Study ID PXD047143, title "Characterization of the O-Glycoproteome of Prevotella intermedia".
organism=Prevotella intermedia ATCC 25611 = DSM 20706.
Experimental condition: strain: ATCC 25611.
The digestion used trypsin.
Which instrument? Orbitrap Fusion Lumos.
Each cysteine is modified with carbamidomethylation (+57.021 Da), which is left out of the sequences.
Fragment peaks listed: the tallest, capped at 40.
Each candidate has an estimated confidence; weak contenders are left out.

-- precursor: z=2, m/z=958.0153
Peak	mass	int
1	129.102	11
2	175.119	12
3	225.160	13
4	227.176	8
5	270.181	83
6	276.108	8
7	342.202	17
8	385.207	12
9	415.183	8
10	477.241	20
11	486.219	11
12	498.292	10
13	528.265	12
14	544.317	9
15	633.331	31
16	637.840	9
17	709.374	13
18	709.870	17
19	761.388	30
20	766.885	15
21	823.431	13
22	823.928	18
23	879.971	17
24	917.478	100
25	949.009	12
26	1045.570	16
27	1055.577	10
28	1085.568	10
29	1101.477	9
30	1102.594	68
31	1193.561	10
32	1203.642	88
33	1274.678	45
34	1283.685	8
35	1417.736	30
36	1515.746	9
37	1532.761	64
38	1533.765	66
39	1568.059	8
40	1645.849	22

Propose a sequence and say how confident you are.
GVIIDE(+14.02)ATGKGVQGVTSNR, probability 90%

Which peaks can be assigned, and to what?
* 917.478 = y9
* 1203.642 = y12
* 270.181 = b3
* 1102.594 = y11
* 1533.765 = y15 13C
* 1532.761 = y15
* 1274.678 = y13
* 633.331 = y6
* 761.388 = y7
* 1417.736 = y14
* 1645.849 = y16
* 477.241 = y4
* 823.928 = y16^2 13C
* 709.870 = y14^2 13C
* 342.202 = int. IID
* 879.971 = y17^2
* 1045.570 = y10
* 766.885 = y15^2
* 823.431 = y16^2
* 709.374 = y14^2
* 949.009 = parent-H2O^2
* 175.119 = y1
* 129.102 = a2
* 1085.568 = y11-NH3
* 498.292 = b5
* 1055.577 = b11
* 1515.746 = y15-NH3
* 637.840 = y13^2
* 227.176 = int. II

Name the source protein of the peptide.
OmpA family protein (CTM50_12445, A0A2D3NE96), residues 341 to 359 (shared; other genes: 10).

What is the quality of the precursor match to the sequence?
The expected m/z is 958.0158, making the error -0.5 ppm.